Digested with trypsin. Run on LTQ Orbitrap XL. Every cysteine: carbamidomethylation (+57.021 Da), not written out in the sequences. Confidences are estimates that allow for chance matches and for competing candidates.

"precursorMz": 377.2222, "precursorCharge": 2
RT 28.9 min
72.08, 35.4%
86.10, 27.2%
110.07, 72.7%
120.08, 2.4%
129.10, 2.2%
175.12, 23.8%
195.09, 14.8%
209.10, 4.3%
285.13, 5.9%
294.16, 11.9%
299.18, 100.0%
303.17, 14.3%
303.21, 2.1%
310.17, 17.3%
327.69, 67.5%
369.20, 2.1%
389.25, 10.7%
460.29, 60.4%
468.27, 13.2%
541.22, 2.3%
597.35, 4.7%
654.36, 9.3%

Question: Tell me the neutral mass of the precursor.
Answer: 752.430 Da, found by subtracting 1.00728 from the m/z and multiplying the difference by 2.

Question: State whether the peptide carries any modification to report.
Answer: No, there is none to report.

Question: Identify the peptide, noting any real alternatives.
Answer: VGHATLR - secure, 99%

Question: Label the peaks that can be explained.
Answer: imm(V) at 72.08 | imm(L/I) at 86.10 | imm(H) at 110.07 | a2 at 129.10 | y1 at 175.12 | int(GH) at 195.09 | int(HA) at 209.10 | b3 at 294.16 | y5 2+ at 299.18 | y6 2+ at 327.69 | y3 at 389.25 | y4 at 460.29 | y5 at 597.35 | y6 at 654.36

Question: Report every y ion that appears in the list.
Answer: y1, y3, y4, y5 and y6.

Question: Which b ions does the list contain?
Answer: b3.

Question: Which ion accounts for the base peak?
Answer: What appears at m/z 299.18 is y5 2+, namely the last 5 residues (HATLR), charge 2+.